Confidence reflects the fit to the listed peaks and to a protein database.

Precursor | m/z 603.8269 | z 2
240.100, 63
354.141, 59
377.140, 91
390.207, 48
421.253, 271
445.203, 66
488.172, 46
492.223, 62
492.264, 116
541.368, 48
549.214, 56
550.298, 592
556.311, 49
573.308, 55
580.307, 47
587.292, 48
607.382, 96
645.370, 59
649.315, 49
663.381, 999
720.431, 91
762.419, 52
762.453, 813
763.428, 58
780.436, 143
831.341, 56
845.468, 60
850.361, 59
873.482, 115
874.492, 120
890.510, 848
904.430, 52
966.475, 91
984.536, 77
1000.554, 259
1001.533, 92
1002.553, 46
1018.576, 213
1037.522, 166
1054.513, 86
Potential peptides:
1. TSQQVIEFVR (0.99)
Modifications: none | Molecular formula: C53H87N15O17 | Calculated monoisotopic mass: 1205.6404 Da | Precursor error: -1.0 ppm | Share of listed intensity explained: 69% | Bonds covered: 6 of 9 | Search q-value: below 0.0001 | Order not shown by the fragments: T1-S2, F8-R10
Peak labels: 421.25 -> y3, 445.20 -> b4, 550.30 -> y4, 645.37 -> y5-H2O, 663.38 -> y5, 762.45 -> y6, 873.48 -> y7-NH3, 874.49 -> y7-NH3 M+1, 890.51 -> y7, 1000.55 -> y8-H2O, 1001.53 -> y8-NH3, 1018.58 -> y8

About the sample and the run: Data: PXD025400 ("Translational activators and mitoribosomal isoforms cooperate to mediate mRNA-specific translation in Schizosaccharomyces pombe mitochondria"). The sample is from Schizosaccharomyces pombe 927. Experimental condition: material: mitochondria; extract: anti-cMyc immunoprecipitate. Peptides were generated by digestion with trypsin. Instrument: timsTOF Pro.